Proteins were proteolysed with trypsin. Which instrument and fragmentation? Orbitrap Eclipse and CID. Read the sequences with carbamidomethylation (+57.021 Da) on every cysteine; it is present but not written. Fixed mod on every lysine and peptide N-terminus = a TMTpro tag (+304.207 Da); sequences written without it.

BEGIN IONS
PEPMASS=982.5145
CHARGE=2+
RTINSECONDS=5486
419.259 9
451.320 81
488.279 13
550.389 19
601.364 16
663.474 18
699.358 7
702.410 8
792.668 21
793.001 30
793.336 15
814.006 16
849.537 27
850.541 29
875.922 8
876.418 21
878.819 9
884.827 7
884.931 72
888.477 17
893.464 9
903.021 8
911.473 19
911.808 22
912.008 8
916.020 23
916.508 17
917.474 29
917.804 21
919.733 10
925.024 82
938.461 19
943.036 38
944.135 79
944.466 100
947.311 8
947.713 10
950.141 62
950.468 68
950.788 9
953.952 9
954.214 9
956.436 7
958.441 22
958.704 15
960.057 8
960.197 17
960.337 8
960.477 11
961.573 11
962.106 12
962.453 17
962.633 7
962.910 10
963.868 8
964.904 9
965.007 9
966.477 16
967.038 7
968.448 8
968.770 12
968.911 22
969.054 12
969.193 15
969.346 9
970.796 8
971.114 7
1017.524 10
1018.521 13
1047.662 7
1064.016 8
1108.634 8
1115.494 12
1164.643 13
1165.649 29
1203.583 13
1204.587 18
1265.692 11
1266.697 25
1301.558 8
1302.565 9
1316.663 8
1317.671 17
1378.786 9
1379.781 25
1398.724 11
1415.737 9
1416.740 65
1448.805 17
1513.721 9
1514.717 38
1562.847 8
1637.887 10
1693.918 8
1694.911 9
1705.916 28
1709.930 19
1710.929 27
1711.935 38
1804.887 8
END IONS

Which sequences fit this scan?
1. NS(+79.97)LTGEEGELVK [0.99]

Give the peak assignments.
419.259 [b1], 451.320 [y1], 488.279 [b2-H3PO4], 550.389 [y2], 601.364 [b3-H3PO4], 663.474 [y3], 702.410 [b4-H3PO4], 849.537 [y5], 850.541 [y5 iso1], 888.477 [b6-H3PO4], 968.448 [b6-H2O], 1017.524 [b7-H3PO4], 1018.521 [b7-H3PO4 iso1], 1115.494 [b7], 1164.643 [y8], 1203.583 [b9-H3PO4], 1204.587 [b9-H3PO4 iso1], 1265.692 [y9], 1301.558 [b9], 1302.565 [b9 iso1], 1316.663 [b10-H3PO4], 1378.786 [y10], 1415.737 [b11-H3PO4], 1513.721 [b11]

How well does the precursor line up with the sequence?
The m/z calculates to 982.5153, so the error is -0.8 ppm.

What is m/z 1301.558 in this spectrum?
mz=1301.558; ion=b9; description=the first 9 residues (NSLTGEEGE), charge 1+